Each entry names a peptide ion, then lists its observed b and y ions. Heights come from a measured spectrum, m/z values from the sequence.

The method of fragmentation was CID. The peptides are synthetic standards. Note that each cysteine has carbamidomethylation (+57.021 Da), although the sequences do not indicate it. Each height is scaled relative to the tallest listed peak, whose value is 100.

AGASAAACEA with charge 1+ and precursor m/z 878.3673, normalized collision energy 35
358.172 3 b5+
379.128 5 y3+
429.209 12 b6+
450.165 8 y4+
500.246 28 b7+
521.202 14 y5+
592.240 11 y6+
660.277 35 b8+
679.272 14 y7+
750.309 5 y8+
789.320 100 b9+
807.330 2 y9+

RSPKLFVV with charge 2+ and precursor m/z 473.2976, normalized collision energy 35
217.155 11 y2+
244.140 8 b2+
291.690 1 b5++
341.193 10 b3+
351.731 22 y6++
364.223 3 y3+
365.224 18 b6++
414.758 100 b7++
469.288 5 b4+
582.372 26 b5+
605.402 9 y5+
702.455 2 y6+
729.441 22 b6+
789.487 1 y7+
828.509 4 b7+

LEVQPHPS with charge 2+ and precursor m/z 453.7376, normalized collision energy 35
203.103 7 y2+
243.134 70 b2+
283.140 1 y5++
332.674 13 y6++
340.162 5 y3+
342.202 20 b3+
397.196 6 y7++
401.216 34 b7++
437.214 60 y4+
470.261 19 b4+
565.273 25 y5+
567.314 1 b5+
664.341 100 y6+
704.373 4 b6+
793.384 7 y7+
801.425 6 b7+

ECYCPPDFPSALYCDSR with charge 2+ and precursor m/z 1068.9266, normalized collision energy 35
453.144 2 b3+
537.209 14 y4+
608.277 3 y10++
613.174 11 b4+
700.272 21 y5+
710.227 1 b5+
762.843 100 y13++
807.280 2 b6+
813.356 12 y6+
842.858 19 y14++
884.393 5 y7+
922.307 6 b7+
924.390 7 y15++
971.425 3 y8+
1215.546 24 y10+
1253.460 2 b10+
1324.497 5 b11+
1330.573 4 y11+
1427.626 12 y12+
1437.581 8 b12+
1524.679 86 y13+
1600.645 4 b13+
1684.709 5 y14+
1875.702 3 b15+

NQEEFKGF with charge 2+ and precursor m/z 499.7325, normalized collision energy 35
166.086 5 y1+
223.108 14 y2+
243.109 41 b2+
351.203 21 y3+
372.151 16 b3+
388.682 2 b6++
417.193 5 b7++
442.711 16 y7++
627.314 29 y5+
648.262 8 b5+
756.356 100 y6+
776.357 11 b6+
833.379 5 b7+
884.415 1 y7+

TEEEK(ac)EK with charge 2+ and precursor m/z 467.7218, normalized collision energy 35
147.113 9 y1+
231.098 40 b2+
276.155 19 y2+
288.155 4 y4++
330.148 6 b5++
352.677 8 y5++
360.140 10 b3+
394.669 9 b6++
417.198 8 y6++
446.261 80 y3+
489.183 10 b4+
575.304 36 y4+
659.288 12 b5+
704.346 100 y5+
788.331 10 b6+
833.389 3 y6+

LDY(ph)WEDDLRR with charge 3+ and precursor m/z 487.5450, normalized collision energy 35
175.119 4 y1+
222.656 30 y3++
229.118 6 b2+
280.169 12 y4++
331.220 2 y2+
337.683 7 y5++
402.204 8 y6++
444.304 5 y3+
472.148 7 b3+
495.244 7 y7++
559.331 3 y4+
616.758 42 y8++
643.758 2 b9++
658.227 3 b4+
674.358 100 y5+
787.270 2 b5+
902.297 3 b6+
1017.324 5 b7+

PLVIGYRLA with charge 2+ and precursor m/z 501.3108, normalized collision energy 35
203.139 1 y2+
211.144 55 b2+
261.655 1 y4++
310.213 63 b3+
346.708 1 y6++
359.240 7 y3+
396.242 6 y7++
400.245 11 b7++
423.297 33 b4+
456.787 35 b8++
480.318 14 b5+
522.303 18 y4+
579.325 100 y5+
643.381 5 b6+
692.409 98 y6+
791.477 93 y7+
799.482 6 b7+
904.561 8 y8+